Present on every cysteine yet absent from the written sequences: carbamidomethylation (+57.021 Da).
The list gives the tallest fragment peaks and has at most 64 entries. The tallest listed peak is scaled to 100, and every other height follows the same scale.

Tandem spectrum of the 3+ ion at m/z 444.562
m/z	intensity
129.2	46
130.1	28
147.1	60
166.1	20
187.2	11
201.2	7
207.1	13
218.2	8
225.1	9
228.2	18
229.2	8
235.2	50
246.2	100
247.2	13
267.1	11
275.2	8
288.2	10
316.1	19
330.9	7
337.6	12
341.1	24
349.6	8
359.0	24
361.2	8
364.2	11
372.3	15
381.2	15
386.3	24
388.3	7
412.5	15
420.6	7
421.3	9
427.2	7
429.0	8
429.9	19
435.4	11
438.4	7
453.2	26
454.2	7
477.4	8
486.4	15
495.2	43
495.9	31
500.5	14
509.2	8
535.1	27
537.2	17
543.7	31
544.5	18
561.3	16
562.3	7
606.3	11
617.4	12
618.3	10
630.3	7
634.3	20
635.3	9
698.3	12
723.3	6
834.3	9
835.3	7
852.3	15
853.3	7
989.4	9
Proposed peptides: {"PHENGVHSIDVK": 0.99}
PTMs: none; Molecular formula: C57H90N18O19; Calculated mass: 1330.6630 Da; Bonds covered: 9 of 11; Species: Homo sapiens; Cleavage: one end was not made by the enzyme; Order taken from the database: N4-V6
Ions assigned:
129.2	y1-H2O
147.1	y1
207.1	a2
228.2	y2-H2O
235.2	b2
246.2	y2
349.6	y6++
361.2	y3
364.2	b3
386.3	b7++
412.5	y11+++
420.6	b8-H2O++
429.9	b8++
477.4	b9-H2O++
486.4	b9++
543.7	b10++
561.3	y5
562.3	y5 isotope
634.3	b6
635.3	b6 isotope
698.3	y6

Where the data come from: The sample derives from Homo sapiens. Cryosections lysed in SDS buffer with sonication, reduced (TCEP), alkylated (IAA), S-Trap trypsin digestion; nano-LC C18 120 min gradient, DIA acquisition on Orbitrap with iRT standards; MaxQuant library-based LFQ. Recorded for this sample: material: skeletal muscle biopsy; clinical group: healthy (no neuromuscular disorder); extract: whole tissue protein lysate, tryptic digest. Digestion was done with trypsin. The measurements used Orbitrap Fusion Lumos as the mass spectrometer and HCD for fragmentation. Low-resolution MS/MS; allow 0.5 m/z on fragment masses.